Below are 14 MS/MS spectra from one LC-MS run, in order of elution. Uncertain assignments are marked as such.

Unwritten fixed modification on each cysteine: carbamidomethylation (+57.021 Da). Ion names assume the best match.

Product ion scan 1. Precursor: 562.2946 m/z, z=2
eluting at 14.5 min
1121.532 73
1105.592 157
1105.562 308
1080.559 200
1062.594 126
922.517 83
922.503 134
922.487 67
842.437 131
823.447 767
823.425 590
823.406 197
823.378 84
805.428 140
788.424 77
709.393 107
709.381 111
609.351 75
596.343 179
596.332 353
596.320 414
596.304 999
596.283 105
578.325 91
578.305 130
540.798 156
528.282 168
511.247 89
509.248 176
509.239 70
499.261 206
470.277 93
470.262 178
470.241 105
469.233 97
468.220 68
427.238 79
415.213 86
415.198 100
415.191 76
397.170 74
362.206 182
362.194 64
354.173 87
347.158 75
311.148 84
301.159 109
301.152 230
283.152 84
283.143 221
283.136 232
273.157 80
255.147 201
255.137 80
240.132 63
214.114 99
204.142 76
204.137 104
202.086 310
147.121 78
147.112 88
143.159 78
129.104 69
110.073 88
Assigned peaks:
- imm. H, 110.073
- y1-18, 129.104
- y1, 147.112
- b2, 202.086
- y2, 204.137
- a3, 273.157
- b3-18, 283.143
- b3, 301.152
- y4, 362.206
- b4, 415.191
- y5, 499.261
- b5-17, 511.247
- b5, 528.282
- y6-18, 578.305
- y6, 596.320
- y7, 709.393
- y8-18, 805.428
- y8, 823.447
- y9, 922.517
Suggested sequence: [Carbamyl]-GTVNLPHGTGK (confidence 0.80)
Observed mass: 1122.575 Da

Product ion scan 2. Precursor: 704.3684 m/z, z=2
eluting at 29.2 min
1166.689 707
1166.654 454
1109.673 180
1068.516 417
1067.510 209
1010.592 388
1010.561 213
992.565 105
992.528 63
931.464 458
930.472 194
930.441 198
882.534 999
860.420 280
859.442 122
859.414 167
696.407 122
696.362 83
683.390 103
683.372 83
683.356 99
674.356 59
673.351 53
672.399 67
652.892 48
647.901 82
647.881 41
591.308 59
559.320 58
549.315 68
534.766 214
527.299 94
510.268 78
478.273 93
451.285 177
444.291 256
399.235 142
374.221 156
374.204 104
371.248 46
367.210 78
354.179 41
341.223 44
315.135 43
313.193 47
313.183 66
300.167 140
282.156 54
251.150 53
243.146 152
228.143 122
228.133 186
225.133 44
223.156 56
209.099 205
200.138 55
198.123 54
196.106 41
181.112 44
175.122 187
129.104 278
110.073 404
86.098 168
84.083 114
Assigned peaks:
- imm. L/I, 86.098
- imm. H, 110.073
- y1, 175.122
- a2, 200.138
- b2, 228.133
- y2-18, 228.143
- b3, 341.223
- y3, 374.221
- b4, 478.273
- b5, 549.315
- y6, 673.351
- y8, 859.414
- y9, 930.472
- y10, 1067.510
Suggested sequence: [Carbamyl]-ALLHAGEIADQAR (confidence 0.65)
Observed mass: 1406.722 Da

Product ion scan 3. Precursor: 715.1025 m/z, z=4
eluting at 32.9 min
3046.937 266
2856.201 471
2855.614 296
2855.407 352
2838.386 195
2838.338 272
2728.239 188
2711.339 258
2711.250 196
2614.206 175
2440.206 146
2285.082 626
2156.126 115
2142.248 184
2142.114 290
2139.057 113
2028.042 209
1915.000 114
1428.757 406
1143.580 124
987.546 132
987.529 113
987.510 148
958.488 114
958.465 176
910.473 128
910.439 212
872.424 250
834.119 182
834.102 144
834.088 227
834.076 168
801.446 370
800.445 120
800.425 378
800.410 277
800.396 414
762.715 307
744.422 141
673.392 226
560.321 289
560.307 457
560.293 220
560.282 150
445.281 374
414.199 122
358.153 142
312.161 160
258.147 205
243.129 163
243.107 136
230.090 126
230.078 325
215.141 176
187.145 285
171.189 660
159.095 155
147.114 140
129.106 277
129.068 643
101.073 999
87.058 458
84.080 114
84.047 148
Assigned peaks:
- imm. K-17, 84.080
- b2, 129.068
- y1, 147.114
- b3, 243.107
- y2-17, 258.147
- internal N[Deamidated]GLQ, 414.199
- y4, 445.281
- y5, 560.307
- y6, 673.392
- y7, 744.422
- y20(3+), 762.715
- y21(3+), 800.410
- y8, 801.446
- y22(3+), 834.088
- y23(3+), 872.424
- y24(3+), 910.439
- y17(2+), 958.488
- y9, 987.529
- y20(2+), 1143.580
- y19-18, 2139.057
- b25, 2711.250
- y24-18, 2711.339
Suggested sequence: GANDTLEQLEEARDKEAWGAIN[Deamidated]GLQK (confidence 0.98)
Theoretical neutral mass: 2856.3890 Da
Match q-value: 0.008
Observed mass: 2856.381 Da

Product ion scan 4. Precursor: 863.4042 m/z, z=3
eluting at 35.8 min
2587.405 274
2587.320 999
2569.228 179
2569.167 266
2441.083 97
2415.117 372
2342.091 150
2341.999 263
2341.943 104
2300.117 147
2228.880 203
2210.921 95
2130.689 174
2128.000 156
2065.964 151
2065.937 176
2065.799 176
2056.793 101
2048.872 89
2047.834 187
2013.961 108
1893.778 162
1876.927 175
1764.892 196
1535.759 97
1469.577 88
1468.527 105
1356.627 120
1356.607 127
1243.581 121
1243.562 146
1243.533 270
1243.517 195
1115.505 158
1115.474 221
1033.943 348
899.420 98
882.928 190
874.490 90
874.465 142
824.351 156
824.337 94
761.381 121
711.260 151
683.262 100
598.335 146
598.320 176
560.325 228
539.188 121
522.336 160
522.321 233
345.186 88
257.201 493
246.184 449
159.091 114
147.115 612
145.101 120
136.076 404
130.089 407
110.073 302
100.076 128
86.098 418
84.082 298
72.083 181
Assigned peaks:
- imm. V, 72.083
- imm. K-17, 84.082
- imm. L/I, 86.098
- imm. H, 110.073
- imm. Y, 136.076
- y1, 147.115
- imm. W, 159.091
- y2, 246.184
- y4, 522.336
- y9(2+), 560.325
- b7, 711.260
- b8, 824.351
- y15(2+), 882.928
- b19(2+), 1033.943
- b20(2+), 1115.474
- b14, 1469.577
- y12, 1535.759
- b19-18, 2048.872
Suggested sequence: ATN[Deamidated]GDNHLGGDDWDQRVVDYLVK (confidence 0.65); alternatively ATNGDN[Deamidated]HLGGDDWDQRVVDYLVK (confidence 0.10)
Observed mass: 2587.191 Da

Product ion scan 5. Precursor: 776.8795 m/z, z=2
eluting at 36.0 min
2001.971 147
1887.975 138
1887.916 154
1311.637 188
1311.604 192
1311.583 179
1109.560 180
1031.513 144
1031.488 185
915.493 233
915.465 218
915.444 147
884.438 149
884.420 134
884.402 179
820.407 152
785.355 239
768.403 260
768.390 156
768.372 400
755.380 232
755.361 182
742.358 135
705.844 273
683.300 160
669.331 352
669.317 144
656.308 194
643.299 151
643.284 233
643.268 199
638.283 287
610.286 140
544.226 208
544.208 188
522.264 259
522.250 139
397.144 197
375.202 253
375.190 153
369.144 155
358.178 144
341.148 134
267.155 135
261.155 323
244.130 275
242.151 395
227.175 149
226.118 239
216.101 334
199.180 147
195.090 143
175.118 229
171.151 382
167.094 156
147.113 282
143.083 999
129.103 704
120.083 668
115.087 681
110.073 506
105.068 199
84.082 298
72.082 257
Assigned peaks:
- imm. V, 72.082
- imm. K-17, 84.082
- imm. H, 110.073
- a1, 115.087
- imm. F, 120.083
- y1-18, 129.103
- b1, 143.083
- y1, 147.113
- b2, 242.151
- y2-17, 244.130
- y2, 261.155
- y3-17, 358.178
- y3, 375.202
- internal SDGH, 397.144
- y4, 522.264
- b6, 638.283
- y11(2+), 656.308
- y5, 669.331
- y12(2+), 705.844
- parent-17(2+), 768.372
- y6, 768.403
- b7, 785.355
- b8, 884.420
- y7, 915.465
- b9, 1031.488
- y9, 1109.560
- y11, 1311.604
Suggested sequence: [Carbamyl]-VVSDGHFVFFNNK (confidence 0.90)
Theoretical neutral mass: 1551.7470 Da
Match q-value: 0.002
Observed mass: 1551.744 Da

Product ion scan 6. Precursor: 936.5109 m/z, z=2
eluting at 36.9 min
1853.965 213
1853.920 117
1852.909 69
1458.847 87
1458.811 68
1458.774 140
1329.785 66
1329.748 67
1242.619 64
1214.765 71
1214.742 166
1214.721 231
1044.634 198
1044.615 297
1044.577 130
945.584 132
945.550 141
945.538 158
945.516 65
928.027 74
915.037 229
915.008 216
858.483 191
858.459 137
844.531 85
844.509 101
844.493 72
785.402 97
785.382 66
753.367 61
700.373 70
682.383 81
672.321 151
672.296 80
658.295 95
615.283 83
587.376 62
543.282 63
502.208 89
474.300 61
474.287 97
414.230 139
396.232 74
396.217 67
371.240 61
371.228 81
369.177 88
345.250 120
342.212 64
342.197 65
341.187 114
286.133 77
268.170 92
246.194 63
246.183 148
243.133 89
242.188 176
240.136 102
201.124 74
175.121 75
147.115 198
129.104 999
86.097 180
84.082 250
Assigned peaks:
- imm. K-17, 84.082
- imm. L/I, 86.097
- a1, 129.104
- y1, 147.115
- y2, 246.183
- b2-17, 268.170
- y3, 345.250
- internal GIVT, 371.228
- b3-18, 396.217
- b3, 414.230
- y4, 474.287
- b4, 543.282
- y5, 587.376
- b5, 658.295
- y8, 844.509
- y16(2+), 858.483
- y9, 945.550
- y10, 1044.634
- y12, 1214.742
- y13, 1329.748
- y14, 1458.811
Suggested sequence: [Carbamyl]-IKEEDGIVTGTVIEVVK (confidence 0.90)
Theoretical neutral mass: 1871.0252 Da
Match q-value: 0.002
Observed mass: 1871.007 Da

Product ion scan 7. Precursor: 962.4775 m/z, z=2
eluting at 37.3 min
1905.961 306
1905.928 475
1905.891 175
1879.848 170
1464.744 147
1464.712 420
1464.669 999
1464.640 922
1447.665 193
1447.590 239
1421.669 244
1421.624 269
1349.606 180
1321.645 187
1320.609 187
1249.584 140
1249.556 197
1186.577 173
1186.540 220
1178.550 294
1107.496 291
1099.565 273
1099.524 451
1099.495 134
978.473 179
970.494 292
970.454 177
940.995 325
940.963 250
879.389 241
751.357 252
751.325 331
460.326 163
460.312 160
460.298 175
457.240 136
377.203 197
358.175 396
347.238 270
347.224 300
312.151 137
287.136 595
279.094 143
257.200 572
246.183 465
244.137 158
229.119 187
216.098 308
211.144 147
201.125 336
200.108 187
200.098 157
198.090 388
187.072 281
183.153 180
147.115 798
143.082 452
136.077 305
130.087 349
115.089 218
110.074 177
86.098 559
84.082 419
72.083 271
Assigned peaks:
- imm. V, 72.083
- imm. K-17, 84.082
- imm. L/I, 86.098
- y1-17, 130.087
- imm. Y, 136.077
- y1, 147.115
- b2-18, 198.090
- b2, 216.098
- y2, 246.183
- b3, 287.136
- y3, 347.224
- b4, 358.175
- b5, 457.240
- y4, 460.312
- b9, 970.494
- b10, 1099.524
- b11, 1186.577
- y11-17, 1321.645
- b13, 1464.669
Suggested sequence: [Carbamyl]-TAAAVEREVESYDLTVK (confidence 0.90)
Theoretical neutral mass: 1922.9585 Da
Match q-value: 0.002
Source protein: Peptidase S8 and S53, subtilisin, kexin, sedolisin (SGL43_05262, A0ABM9H3L1)
Protein's organism: Streptomyces globisporus
Observed mass: 1922.940 Da

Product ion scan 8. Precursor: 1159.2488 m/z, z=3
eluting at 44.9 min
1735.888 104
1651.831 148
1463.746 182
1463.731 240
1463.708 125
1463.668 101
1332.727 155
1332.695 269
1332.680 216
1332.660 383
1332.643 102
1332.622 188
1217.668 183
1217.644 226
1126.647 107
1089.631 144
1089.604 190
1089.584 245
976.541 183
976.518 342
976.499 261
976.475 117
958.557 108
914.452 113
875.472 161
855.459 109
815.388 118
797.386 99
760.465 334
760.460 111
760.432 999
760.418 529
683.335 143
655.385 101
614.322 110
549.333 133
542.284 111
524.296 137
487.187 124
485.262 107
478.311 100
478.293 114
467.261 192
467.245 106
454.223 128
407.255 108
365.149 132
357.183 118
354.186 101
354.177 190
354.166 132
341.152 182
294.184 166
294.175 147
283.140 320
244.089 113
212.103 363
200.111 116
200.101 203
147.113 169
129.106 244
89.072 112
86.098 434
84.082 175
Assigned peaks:
- imm. K-17, 84.082
- imm. L/I, 86.098
- y1, 147.113
- b2, 200.101
- internal PNA, 283.140
- y2, 294.184
- b4-17, 341.152
- internal PNAA, 354.177
- internal PNAAL, 467.261
- y4, 478.311
- b6, 542.284
- y5, 549.333
- b7, 655.385
- y7, 760.432
- b9, 855.459
- y8, 875.472
- y9, 976.518
- y10, 1089.584
- y12, 1217.644
- y13, 1332.680
- y14, 1463.731
- b18-18, 1651.831
Suggested sequence: AQGTALLEALGDKADGGTIVMMN[Deamidated]GAITDPNAALFK (confidence 0.90)
Theoretical neutral mass: 3474.7375 Da
Observed mass: 3474.725 Da

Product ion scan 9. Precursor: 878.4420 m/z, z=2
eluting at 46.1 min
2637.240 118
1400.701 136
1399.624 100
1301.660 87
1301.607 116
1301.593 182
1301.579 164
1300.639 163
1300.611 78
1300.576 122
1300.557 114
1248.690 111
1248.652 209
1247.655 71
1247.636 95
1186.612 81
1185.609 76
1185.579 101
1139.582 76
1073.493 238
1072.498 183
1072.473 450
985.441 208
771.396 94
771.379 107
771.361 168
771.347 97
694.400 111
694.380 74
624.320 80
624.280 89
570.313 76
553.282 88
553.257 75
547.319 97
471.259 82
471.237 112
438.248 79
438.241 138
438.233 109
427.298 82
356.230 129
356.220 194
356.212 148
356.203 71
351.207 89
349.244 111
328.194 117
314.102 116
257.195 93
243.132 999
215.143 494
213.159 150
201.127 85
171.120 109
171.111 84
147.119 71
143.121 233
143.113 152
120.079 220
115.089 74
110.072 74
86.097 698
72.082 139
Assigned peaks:
- imm. V, 72.082
- imm. L/I, 86.097
- imm. F, 120.079
- a2, 215.143
- b2, 243.132
- y3, 351.207
- b3, 356.220
- y4, 438.233
- y5, 553.257
- b5, 570.313
- y7, 771.361
- y10, 1072.498
- y10+i, 1073.493
- y11, 1185.579
- y12, 1300.611
Suggested sequence: LELVDISDVFADSGFK via the M+1 peak (confidence 0.99)
Theoretical neutral mass: 1753.8774 Da
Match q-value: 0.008
Source protein: Aspartate--tRNA ligase (aspS, A0ABM9GZP4)
Protein's organism: Streptomyces globisporus
Observed mass: 1754.869 Da (M+1 peak)

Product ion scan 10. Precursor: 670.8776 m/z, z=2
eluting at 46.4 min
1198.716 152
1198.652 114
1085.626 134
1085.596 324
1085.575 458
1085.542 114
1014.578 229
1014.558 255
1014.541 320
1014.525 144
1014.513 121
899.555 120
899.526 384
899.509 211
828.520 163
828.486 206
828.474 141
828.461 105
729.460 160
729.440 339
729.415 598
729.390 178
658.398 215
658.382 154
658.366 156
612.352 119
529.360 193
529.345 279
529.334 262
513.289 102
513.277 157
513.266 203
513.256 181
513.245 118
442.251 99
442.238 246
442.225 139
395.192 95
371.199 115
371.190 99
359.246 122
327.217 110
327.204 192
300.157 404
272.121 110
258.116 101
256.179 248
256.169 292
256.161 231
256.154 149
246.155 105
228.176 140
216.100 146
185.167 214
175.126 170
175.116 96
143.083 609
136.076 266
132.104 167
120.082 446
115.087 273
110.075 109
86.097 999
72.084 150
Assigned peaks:
- imm. L/I, 86.097
- a1, 115.087
- b1, 143.083
- y1, 175.116
- y2, 246.155
- b2, 256.169
- internal IAD, 300.157
- b3, 327.204
- y3, 359.246
- internal IADA, 371.190
- b4, 442.225
- b5, 513.266
- y5, 529.345
- y6, 658.382
- y7, 729.415
- y8, 828.486
- y9, 899.526
- y10, 1014.558
- y11, 1085.596
Suggested sequence: [Carbamyl]-VIADAVAEGLIAR (confidence 0.90)
Theoretical neutral mass: 1339.7460 Da
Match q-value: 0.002
Source protein: Small ribosomal subunit protein uS2 (rpsB, A0ABN8UUG4)
Protein's organism: Streptomyces globisporus
Observed mass: 1339.741 Da

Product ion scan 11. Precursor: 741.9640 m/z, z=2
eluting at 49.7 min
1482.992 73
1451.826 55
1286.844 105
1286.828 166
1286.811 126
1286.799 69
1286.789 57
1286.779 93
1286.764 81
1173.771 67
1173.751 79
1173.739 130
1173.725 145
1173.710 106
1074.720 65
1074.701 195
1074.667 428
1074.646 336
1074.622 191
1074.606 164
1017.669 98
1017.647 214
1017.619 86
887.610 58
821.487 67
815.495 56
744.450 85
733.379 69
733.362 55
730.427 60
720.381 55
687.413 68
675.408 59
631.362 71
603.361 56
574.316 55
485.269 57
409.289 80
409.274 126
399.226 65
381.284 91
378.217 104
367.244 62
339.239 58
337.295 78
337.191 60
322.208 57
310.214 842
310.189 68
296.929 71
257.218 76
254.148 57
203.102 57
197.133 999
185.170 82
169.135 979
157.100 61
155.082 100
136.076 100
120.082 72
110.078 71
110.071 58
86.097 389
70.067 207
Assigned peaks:
- imm. P, 70.067
- imm. L/I, 86.097
- imm. Y, 136.076
- a2, 169.135
- internal VGP, 254.148
- b3, 310.214
- a4, 381.284
- b4, 409.274
- internal PVTYLL, 687.413
- y9, 1017.647
- y10, 1074.646
- y11, 1173.725
- y12, 1286.811
Suggested sequence: PVLVGPVTYLLLAK (confidence 0.60)
Observed mass: 1481.913 Da

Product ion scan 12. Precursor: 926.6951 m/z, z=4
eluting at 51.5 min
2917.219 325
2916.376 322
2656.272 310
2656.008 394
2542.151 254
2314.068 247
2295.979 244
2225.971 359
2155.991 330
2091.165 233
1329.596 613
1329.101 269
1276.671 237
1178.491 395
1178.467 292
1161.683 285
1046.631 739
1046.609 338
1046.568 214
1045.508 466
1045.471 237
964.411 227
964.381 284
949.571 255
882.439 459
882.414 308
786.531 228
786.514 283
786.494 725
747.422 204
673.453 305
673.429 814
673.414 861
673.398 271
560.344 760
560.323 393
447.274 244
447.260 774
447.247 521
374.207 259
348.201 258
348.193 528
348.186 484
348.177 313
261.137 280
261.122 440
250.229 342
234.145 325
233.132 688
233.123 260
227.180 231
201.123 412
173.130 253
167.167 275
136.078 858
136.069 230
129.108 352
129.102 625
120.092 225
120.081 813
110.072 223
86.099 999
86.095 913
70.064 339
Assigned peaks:
- imm. P, 70.064
- imm. L/I, 86.095
- imm. F, 120.081
- y1-18, 129.102
- imm. Y, 136.078
- y2, 234.145
- y3, 348.186
- internal PYI, 374.207
- y4, 447.260
- y5, 560.344
- y6, 673.429
- y7, 786.514
- b8, 882.439
- y8, 949.571
- b9, 1045.508
- y9, 1046.631
- y11, 1276.671
- b23(2+), 1329.101
- b23(2+)+i, 1329.596
- b18, 2155.991
- b20-18, 2295.979
- b20, 2314.068
- b22, 2542.151
Suggested sequence: FDKGYISAYFATDMERMEASLDDPYILIVNSK via the M+1 peak (confidence 0.90)
Theoretical neutral mass: 3701.7633 Da
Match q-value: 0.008
Source protein: Chaperonin GroEL (groL, A0A423V5M7)
Protein's organism: Streptomyces globisporus
Observed mass: 3702.751 Da (M+1 peak)

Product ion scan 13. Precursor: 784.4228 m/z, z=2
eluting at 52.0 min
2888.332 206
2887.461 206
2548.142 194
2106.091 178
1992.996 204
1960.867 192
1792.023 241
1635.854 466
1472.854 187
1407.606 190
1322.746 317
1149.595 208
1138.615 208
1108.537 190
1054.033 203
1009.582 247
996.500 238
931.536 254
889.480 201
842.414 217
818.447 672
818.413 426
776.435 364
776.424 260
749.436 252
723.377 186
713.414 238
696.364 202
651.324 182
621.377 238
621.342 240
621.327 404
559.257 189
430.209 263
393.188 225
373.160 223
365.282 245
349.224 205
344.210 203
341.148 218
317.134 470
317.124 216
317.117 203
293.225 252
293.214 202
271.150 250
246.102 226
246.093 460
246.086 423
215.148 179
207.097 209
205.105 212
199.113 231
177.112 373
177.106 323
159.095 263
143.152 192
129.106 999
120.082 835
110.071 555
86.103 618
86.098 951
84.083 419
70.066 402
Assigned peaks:
- imm. P, 70.066
- imm. L/I, 86.098
- imm. F, 120.082
- b2, 246.093
- b3, 317.124
- b4, 430.209
- b5, 559.257
- y5, 621.342
- y6, 749.436
- y8, 1009.582
- y9, 1138.615
- y11, 1322.746
Suggested sequence: [Carbamyl]-AMALELFKPFVMK (confidence 0.45)
Observed mass: 1566.831 Da

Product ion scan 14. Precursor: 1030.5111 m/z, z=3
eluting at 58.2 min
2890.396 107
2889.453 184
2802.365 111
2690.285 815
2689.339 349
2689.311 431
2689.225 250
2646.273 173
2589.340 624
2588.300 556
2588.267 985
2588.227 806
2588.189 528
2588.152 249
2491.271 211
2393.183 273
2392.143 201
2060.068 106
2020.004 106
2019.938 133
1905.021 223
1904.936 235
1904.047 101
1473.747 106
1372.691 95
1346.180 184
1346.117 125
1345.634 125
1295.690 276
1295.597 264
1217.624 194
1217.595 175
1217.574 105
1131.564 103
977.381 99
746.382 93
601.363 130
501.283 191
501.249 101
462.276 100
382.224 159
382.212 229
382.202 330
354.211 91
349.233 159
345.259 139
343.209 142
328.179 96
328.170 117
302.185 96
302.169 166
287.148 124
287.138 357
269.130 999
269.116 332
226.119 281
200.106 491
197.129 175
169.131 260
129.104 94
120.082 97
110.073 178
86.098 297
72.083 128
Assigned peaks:
- imm. V, 72.083
- imm. L/I, 86.098
- imm. H, 110.073
- imm. F, 120.082
- b2, 200.106
- b3-18, 269.130
- b3, 287.138
- internal PVM, 328.170
- b4-18, 382.212
- y4, 462.276
- y6, 746.382
- y19(2+), 1131.564
- y10, 1217.595
- y16, 1904.936
- y17, 2020.004
- y20, 2393.183
- b22, 2491.271
- y22, 2589.340
- y23, 2690.285
- b25, 2802.365
- y25, 2890.396
Suggested sequence: [Carbamyl]-GVSITPVMIEDVLRGFDEVNEFHSSIR (confidence 0.35)
Observed mass: 3088.511 Da

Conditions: Sample source (organism): Streptomyces globisporus. Streptomyces isolates from the rhizosphere of wild medicinal plants are screened for novel bioactive compounds, with shotgun proteomics used to support discovery and characterization. Isolates were grown in ISP-4 broth for three days and their intracellular proteins were profiled. Conditions of this sample: material: mycelium; setting: rhizosphere isolate of wild medicinal plants; medium: ISP-4 broth; time: 3 days growth; extract: intracellular proteins, tryptic digest. Protein digestion was performed with trypsin. Tandem mass spectra were obtained on TripleTOF 5600.